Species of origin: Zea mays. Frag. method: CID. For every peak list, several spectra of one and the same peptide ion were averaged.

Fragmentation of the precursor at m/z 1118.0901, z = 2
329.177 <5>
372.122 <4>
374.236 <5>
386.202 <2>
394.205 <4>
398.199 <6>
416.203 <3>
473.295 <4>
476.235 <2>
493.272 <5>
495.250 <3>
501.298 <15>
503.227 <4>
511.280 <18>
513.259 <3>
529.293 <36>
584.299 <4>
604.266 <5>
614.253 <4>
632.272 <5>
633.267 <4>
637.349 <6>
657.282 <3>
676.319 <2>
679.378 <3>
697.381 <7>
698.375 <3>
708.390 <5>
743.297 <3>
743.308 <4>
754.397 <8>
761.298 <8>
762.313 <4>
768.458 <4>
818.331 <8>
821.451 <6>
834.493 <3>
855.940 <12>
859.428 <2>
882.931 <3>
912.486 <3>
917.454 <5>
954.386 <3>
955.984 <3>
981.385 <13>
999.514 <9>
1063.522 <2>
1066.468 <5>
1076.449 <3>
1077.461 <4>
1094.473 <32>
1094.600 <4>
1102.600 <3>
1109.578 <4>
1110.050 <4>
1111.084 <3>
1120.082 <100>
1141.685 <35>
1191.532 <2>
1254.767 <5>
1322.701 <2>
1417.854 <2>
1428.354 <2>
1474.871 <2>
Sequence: AC[Carbamidomethyl]ASLEEGYLPPITFIVVQK
Assignment confidence: very strong
Chemical formula: C103H163N23O30S; Explained intensity: 35%; Cleavages seen: 10 of 19; Order taken from the database: A1-L5, P12-I13, T14-I16, V18-K20
Fragment ions: 372.122 b4-H2O | 374.236 y3 | 473.295 y4 | 503.227 b5 | 604.266 a6 | 614.253 b6-H2O | 632.272 b6 | 633.267 b6 M+1 | 743.308 b7-H2O | 761.298 b7 | 762.313 b7 M+1 | 818.331 b8 | 834.493 y7 | 981.385 b9 | 1066.468 a10 | 1076.449 b10-H2O | 1077.461 b10-H2O M+1 | 1094.473 b10 | 1109.578 p-NH3(2+) | 1141.685 y10 | 1191.532 b11 | 1254.767 y11 | 1417.854 y12 | 1474.871 y13